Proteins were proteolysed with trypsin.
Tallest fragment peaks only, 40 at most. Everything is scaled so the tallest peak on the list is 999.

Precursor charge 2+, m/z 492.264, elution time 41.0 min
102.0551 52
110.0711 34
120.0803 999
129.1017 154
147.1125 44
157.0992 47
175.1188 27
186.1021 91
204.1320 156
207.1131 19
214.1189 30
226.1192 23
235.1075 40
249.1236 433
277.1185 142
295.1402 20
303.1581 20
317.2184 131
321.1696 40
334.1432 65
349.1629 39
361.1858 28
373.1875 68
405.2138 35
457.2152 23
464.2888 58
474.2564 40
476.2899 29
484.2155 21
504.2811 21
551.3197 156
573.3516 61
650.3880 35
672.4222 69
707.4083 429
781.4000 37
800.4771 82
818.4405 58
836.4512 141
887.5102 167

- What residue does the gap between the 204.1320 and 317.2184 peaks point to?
  Observed difference: 113.0864. Matching residue: leucine or isoleucine (L/I). Residue mass: 113.0841.

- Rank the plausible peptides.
  FEGVSFLGK (prob. 99%)

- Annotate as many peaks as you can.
    147.1125 y1
  204.1320 y2
  317.2184 y3
  464.2888 y4
  551.3197 y5
  650.3880 y6
  707.4083 y7
  836.4512 y8
  277.1185 b2
  334.1432 b3
  129.1017 y1-H2O
  818.4405 y8-H2O
  249.1236 a2
  207.1131 SF-CO internal
  235.1075 SF internal
  405.2138 SFLG internal
  102.0551 imm E
  120.0803 imm F

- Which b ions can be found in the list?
  b2 and b3.

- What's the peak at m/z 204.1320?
  The signal at m/z 204.1320 corresponds to y2, namely the last 2 residues (GK), charge 1+.